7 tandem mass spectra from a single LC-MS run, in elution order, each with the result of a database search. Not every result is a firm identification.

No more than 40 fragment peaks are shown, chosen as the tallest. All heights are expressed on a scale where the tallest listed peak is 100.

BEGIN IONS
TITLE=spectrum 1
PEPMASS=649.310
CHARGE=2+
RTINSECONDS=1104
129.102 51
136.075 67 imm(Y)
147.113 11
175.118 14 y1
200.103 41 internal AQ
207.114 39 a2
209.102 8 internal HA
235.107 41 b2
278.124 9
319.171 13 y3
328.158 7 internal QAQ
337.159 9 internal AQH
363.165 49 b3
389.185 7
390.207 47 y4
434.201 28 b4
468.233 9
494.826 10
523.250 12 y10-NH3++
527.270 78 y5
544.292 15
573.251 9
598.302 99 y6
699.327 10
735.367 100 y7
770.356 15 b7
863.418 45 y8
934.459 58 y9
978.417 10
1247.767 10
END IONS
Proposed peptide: YAQAQHAHAGSR at M+1 - near certain
Cleavages seen: 9 of 11

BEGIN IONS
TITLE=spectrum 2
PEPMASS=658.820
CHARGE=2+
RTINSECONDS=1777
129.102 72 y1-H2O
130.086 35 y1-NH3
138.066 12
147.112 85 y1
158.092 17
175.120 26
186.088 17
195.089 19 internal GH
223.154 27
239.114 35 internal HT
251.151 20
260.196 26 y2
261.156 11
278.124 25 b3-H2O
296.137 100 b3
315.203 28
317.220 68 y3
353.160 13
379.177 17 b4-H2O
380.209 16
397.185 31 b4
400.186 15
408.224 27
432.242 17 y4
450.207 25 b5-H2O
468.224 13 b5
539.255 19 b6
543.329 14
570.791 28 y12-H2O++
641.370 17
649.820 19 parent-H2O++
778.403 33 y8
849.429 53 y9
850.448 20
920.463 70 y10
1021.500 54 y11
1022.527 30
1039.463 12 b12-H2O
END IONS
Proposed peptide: TGHTAAGTSTN[Deamidated]GLK - near certain
Cleavages seen: 8 of 13

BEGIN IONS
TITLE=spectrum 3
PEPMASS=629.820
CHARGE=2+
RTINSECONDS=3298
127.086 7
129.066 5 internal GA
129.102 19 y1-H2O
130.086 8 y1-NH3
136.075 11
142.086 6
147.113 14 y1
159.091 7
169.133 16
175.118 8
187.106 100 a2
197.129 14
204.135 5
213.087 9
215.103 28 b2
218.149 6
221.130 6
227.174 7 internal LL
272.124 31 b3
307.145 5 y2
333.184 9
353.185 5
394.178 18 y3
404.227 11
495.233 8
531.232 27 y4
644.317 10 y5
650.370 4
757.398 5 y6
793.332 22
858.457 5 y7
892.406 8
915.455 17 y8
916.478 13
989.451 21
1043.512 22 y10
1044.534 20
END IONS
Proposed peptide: DVGAGTLLHSC[Carbamidomethyl]K at M+1 - near certain
Cleavages seen: 10 of 11

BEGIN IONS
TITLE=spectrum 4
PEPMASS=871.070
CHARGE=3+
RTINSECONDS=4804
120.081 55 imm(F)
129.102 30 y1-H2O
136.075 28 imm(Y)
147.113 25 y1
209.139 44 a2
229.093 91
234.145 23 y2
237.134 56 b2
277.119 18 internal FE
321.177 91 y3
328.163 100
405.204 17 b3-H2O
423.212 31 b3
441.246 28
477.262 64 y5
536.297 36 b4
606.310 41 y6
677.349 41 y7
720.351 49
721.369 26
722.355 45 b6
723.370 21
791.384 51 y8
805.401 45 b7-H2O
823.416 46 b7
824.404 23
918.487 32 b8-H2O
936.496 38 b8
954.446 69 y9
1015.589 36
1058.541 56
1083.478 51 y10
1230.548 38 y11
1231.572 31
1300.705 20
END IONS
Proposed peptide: HVWLGETIN[Deamidated]GGSQFEYNAEGVSSK at M+1 - likely; else HVWLGETINGGSQFEYNAEGVSSK at M+2 - long shot; else HVWLGETINGGSQ[Deamidated]FEYNAEGVSSK at M+1 - long shot
The extra dalton could be deamidation or an isotope peak.

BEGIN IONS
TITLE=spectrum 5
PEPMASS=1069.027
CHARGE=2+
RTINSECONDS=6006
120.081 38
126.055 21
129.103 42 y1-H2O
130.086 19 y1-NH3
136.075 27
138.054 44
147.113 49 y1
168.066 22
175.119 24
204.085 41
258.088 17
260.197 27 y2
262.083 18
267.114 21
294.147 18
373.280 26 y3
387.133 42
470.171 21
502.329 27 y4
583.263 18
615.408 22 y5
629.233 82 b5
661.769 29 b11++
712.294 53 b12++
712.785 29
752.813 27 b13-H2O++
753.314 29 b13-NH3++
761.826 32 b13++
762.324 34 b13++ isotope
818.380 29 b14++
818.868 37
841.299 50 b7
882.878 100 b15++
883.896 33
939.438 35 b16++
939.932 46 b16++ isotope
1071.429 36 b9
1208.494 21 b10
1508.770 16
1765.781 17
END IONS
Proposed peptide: C[Pyro-carbamidomethyl]DVRDPDMVHNTVLELIK - likely

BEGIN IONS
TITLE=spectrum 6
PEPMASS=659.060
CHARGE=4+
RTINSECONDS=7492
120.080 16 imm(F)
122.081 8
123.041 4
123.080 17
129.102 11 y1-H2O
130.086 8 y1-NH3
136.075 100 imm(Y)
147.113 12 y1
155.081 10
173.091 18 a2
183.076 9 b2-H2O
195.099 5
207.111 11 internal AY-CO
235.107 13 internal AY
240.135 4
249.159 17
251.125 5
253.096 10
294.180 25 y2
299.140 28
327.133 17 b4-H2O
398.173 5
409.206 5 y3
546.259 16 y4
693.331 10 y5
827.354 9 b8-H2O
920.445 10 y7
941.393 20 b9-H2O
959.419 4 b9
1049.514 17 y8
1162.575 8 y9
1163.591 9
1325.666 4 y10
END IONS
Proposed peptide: EAGSQKDENLAYYIENLFHDFK at M+2 - likely; else EAGSQKDEN[Deamidated]LAYYIENLFHDFK at M+1 - long shot
The extra dalton could be deamidation or an isotope peak.

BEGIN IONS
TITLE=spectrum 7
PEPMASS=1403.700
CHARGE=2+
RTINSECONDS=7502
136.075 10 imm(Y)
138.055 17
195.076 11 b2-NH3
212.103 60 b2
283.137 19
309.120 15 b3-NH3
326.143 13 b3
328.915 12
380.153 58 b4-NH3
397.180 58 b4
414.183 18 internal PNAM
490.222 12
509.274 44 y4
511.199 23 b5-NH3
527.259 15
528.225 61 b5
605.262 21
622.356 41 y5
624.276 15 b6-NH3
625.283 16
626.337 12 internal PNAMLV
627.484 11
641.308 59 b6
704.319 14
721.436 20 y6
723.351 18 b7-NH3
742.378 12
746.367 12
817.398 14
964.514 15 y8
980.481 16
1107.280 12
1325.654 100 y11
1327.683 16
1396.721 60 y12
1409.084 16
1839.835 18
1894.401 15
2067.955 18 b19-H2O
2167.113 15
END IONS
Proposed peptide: NPNAMLVN[Deamidated]LEEALAPTYQDVLYQAK - toss-up; else NPNAMLVNLEEALAPTYQDVLYQAK at M+1 - toss-up
The extra dalton could be deamidation or an isotope peak.

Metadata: This one is from Rattus norvegicus. The study asks how sympathetic neurons affect cardiomyocyte network dynamics and conduction, using neonatal rat cardiomyocyte monocultures and sympathetic stellate neuron–cardiomyocyte co-cultures. Label-free proteomics compared co-cultures with myocyte monocultures. Only the co-culture runs are in this set. Enzyme used for proteolysis: trypsin. The instrument in this experiment was Q Exactive.